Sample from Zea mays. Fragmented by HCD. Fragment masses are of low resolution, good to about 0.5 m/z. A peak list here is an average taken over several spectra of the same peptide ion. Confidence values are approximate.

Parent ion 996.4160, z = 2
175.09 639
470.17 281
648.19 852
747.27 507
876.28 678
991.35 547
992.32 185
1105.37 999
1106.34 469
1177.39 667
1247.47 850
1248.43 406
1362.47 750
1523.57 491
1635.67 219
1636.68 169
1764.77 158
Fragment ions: 175.09 = y1+ +R | 648.19 = y5+ | 747.27 = y6+ +V | 876.28 = y7+ +E | 991.35 = y8+ +D | 1105.37 = y9+ +N | 1247.47 = y11+ +AA | 1362.47 = y12+ +D | 1635.67 = y14+ +LC[+57.0215] | 1764.77 = y15+ +E | 470.17 = b4+ | 992.32 = y8+ M+1 | 1106.34 = y9+ M+1 | 1248.43 = y11+ M+1 | 1636.68 = y14+ M+1
Likeliest peptide: VQELC[+57.0215]DAANDEVDENDR
Certainty: 99%
Other possibilities: n/a
Cleavages seen: 11 of 16 | Residues whose order the peaks leave open: V1-Q2, D13-D16